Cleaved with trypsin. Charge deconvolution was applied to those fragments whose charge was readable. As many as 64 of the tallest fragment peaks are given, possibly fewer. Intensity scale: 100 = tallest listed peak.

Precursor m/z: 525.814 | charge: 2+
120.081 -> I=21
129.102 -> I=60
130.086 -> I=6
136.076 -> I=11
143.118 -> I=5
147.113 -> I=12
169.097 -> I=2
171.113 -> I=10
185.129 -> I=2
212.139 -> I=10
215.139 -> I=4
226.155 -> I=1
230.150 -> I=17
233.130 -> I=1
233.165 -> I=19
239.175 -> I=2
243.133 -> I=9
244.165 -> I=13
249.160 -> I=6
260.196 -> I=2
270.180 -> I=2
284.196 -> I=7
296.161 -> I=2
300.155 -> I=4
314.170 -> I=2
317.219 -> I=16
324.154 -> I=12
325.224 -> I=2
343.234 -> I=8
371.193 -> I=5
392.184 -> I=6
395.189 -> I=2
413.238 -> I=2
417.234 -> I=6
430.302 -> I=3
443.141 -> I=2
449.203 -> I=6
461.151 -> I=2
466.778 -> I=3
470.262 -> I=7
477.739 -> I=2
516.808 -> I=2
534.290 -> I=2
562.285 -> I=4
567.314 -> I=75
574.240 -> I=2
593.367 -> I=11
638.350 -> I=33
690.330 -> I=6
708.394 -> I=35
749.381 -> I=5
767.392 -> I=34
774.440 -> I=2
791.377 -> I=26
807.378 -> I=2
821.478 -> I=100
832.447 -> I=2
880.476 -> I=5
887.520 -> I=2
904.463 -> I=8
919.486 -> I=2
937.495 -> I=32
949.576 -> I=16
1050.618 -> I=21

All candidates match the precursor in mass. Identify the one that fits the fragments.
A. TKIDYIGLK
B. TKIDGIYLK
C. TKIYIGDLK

Result: A, TKIDYIGLK. Looking at matched b and y ions, we get 10 for A, 8 for B and 7 for C.

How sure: firm, 99%
Explained peaks:
m/z 147.113: y1
m/z 260.196: y2
m/z 317.219: y3
m/z 430.302: y4
m/z 593.367: y5
m/z 708.394: y6
m/z 821.478: y7
m/z 949.576: y8
m/z 230.150: b2
m/z 343.234: b3
m/z 129.102: y1-H2O
m/z 130.086: y1-NH3
m/z 466.778: y8-NH3(2+)
m/z 212.139: b2-H2O
m/z 325.224: b3-H2O
m/z 516.808: p-H2O(2+)
m/z 1050.618: p
m/z 284.196: int. IGL
m/z 392.184: int. IDY
m/z 449.203: int. DYIG
m/z 136.076: Imm-Y